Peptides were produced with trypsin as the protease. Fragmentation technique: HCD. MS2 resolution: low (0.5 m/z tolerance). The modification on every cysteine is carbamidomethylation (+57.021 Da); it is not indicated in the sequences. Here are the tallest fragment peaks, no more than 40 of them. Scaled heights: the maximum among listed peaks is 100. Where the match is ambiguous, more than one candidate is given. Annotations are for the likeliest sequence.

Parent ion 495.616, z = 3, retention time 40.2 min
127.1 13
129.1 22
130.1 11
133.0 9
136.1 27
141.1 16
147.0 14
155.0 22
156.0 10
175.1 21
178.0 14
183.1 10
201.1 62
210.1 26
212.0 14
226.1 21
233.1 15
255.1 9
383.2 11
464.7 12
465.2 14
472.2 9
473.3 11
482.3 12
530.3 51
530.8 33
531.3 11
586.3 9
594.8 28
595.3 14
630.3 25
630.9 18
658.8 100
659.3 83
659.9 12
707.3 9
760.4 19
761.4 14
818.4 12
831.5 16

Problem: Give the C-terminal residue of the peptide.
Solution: R, that is, arginine.

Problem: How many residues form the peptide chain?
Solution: 15 amino acid residues.

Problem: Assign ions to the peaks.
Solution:
658.8	y13++
530.3	y10++
594.8	y11++
630.3	y12++
175.1	y1
226.1	b3
141.1	a2
465.2	b6-H2O or y4-NH3
482.3	y4
473.3	y8++
707.3	y14++
472.2	y14+++
255.1	y2-NH3

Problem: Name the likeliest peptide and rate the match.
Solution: APGAEGGPPLRPLPR
Reliability: 99%

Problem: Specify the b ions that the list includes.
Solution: b3.

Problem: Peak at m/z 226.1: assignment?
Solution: It is b3 at m/z 226.1: the first 3 residues (APG), charge 1+.

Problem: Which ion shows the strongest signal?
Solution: Ion: y13++. m/z: 658.8. Corresponds to the last 13 residues (GAEGGPPLRPLPR), charge 2+.